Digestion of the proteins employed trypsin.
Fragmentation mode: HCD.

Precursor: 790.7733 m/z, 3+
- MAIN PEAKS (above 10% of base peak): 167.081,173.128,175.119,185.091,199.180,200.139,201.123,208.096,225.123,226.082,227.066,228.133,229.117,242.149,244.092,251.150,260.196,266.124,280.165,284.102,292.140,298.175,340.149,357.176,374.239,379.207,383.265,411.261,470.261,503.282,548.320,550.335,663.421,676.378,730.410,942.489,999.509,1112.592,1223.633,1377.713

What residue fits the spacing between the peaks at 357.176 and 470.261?
The interval measures 113.085 and matches leucine or isoleucine (L/I), residue mass 113.084.

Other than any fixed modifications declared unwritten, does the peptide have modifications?
No, nothing to report.

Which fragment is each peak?
260.196 (y2 +LK), 374.239 (y3 +N), 503.282 (y4 +E), 730.410 (y6 +NL), 942.489 (y8 +PD), 999.509 (y9 +G), 1112.592 (y10 +L), 1377.713 (y12 +HQ), 242.149 (b2 +LQ), 357.176 (b3 +D), 470.261 (b4 +I), 1223.633 (y11-NH3), 225.123 (b2-NH3), 340.149 (b3-NH3), 167.081 (internal-PS-H2O), 173.128 (internal-SI-CO), 185.091 (internal-PS), 200.139 (internal-NL-CO), 201.123 (internal-SI), 228.133 (internal-NL), 229.117 (internal-DI), 244.092 (internal-QD), 251.150 (internal-IH), 266.124 (internal-HQ), 280.165 (internal-LPS-H2O), 298.175 (internal-LPS), 379.207 (internal-IHQ), 411.261 (internal-ILPS), 548.320 (internal-PSIIH), 676.378 (internal-PSIIHQ)

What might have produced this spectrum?
LQDILPSIIHQLGPDNLENLK
Estimated probability: 99%

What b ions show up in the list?
b2, b3 and b4.